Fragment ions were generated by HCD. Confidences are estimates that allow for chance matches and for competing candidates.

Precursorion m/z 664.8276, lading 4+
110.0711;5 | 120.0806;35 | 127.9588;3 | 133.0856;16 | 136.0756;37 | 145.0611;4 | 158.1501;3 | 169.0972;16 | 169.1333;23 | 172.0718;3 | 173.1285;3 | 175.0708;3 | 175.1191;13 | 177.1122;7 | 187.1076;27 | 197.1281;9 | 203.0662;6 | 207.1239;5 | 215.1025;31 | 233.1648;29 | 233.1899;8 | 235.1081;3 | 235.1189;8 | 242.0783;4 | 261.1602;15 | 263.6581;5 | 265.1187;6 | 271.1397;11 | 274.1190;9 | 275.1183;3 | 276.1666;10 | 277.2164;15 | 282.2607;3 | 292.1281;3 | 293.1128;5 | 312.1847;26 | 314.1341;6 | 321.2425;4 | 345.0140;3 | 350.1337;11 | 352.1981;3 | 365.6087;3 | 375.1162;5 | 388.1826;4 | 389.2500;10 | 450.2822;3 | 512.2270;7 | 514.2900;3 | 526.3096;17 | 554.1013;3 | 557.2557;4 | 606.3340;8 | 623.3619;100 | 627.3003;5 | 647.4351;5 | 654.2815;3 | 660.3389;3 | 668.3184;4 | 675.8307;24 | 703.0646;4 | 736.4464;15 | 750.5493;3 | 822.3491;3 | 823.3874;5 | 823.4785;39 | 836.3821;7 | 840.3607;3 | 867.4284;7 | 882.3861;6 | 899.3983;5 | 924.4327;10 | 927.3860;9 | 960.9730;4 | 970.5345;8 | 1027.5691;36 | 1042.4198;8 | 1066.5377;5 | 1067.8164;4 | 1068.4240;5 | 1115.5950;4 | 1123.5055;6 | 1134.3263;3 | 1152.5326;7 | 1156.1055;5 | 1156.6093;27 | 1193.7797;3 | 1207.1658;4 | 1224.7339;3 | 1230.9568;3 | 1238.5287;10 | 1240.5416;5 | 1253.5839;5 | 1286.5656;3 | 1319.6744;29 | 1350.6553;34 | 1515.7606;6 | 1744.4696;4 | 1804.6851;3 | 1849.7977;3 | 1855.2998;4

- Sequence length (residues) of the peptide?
  Peptide length = 24 residues.

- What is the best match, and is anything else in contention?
  VDSGDGVTHIC[+57.0215]PVYEGFSLPHLTR
Probability correct: 99%

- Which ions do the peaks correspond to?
  110.0711: immonium H, 120.0806: immonium F, 136.0756: immonium Y, 145.0611: internal SG, 169.1333: internal PV-CO, 175.0708: internal DS-CO, 175.1191: y1, 187.1076: a2, 197.1281: internal PV, 203.0662: internal DS, 207.1239: internal PH-CO, 215.1025: b2, 235.1081: internal FS, 235.1189: internal PH, 263.6581: y4++, 265.1187: internal YE-CO, 274.1190: internal GFS-H2O, 276.1666: y2, 292.1281: internal GFS, 293.1128: internal YE, 312.1847: y5++, 350.1337: internal YEG, 352.1981: internal THI, 375.1162: internal DSGD, 389.2500: y3, 512.2270: internal THIC[+57.0215], 514.2900: y9++, 526.3096: y4, 606.3340: y5-NH3, 623.3619: y5, 660.3389: y11++, 736.4464: y6, 823.4785: y7, 1027.5691: y9, 1156.6093: y10, 1319.6744: y11

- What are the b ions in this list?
  b2.

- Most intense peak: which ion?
  m/z 623.3619 is identified as y5, representing the last 5 residues (PHLTR), charge 1+.

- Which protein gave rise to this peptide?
  Actin-related protein 2 (ACTR2, P61160), residues 157 to 180.

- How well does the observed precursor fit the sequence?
  The theoretical value, m/z 664.8261, yields a relative error of +2.3 ppm.